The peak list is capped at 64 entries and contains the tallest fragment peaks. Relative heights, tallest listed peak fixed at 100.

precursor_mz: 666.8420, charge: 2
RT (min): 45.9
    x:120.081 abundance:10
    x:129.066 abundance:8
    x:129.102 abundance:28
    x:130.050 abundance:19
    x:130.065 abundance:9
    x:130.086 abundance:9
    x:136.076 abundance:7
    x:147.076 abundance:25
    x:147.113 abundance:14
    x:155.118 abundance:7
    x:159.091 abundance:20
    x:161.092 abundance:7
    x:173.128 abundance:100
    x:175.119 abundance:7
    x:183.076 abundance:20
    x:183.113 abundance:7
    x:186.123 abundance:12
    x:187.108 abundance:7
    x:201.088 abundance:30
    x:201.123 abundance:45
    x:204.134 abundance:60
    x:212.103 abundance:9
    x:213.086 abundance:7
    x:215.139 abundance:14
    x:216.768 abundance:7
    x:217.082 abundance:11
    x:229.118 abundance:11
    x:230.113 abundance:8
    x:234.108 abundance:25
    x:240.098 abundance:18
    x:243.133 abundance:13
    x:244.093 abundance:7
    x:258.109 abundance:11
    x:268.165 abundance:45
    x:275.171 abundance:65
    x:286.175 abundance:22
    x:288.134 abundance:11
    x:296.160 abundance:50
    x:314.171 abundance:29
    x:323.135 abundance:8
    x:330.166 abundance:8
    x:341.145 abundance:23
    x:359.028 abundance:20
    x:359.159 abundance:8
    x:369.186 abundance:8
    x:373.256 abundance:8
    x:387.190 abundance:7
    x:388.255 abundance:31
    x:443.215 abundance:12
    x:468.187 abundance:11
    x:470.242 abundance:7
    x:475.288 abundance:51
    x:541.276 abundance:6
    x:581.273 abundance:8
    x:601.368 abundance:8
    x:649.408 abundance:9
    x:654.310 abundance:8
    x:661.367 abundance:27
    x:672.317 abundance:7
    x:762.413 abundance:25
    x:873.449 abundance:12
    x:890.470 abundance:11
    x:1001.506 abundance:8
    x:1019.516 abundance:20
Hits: {"[Acetyl]-ASIEQTWSLAGK": "99%"}
Modifications: acetylation on the N-terminus
Chemical formula: C59H93N15O20
Calculated monoisotopic mass: 1331.6721 Da
Intensity explained: 74%
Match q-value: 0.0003
Neutral mass: 1331.669 Da
Peak identities: 173.128 int(SI-CO), 275.171 y3, 204.134 y2, 475.288 y5, 296.160 b3-H2O, 201.123 int(SI), 388.255 y4, 201.088 b2, 314.171 b3, 129.102 y1-H2O, 661.367 y6, 762.413 y7, 341.145 int(EQT-H2O), 286.175 a3, 1019.516 y9, 159.091 imm W, 183.076 b2-H2O, 240.098 int(EQ-H2O), 147.113 y1, 215.139 int(IE-CO), 243.133 int(IE), 873.449 y8-NH3, 186.123 y2-H2O, 443.215 b4, 258.109 int(EQ), 890.470 y8, 288.134 int(TW), 212.103 int(QT-H2O), 130.086 y1-NH3, 129.066 int(AG), 654.310 b6-H2O, 330.166 int(SIE), 1001.506 y9-H2O, 230.113 int(QT), 359.159 int(EQT), 187.108 y2-NH3, 672.317 b6, 183.113 int(SI-H2O)

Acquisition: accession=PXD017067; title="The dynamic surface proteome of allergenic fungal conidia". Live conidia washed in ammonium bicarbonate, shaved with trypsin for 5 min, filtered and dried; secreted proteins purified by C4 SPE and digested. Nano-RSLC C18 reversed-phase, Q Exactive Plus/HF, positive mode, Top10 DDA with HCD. Sample details: organism: Alternaria alternata; material: resting conidia. Peptides were generated by digestion with trypsin.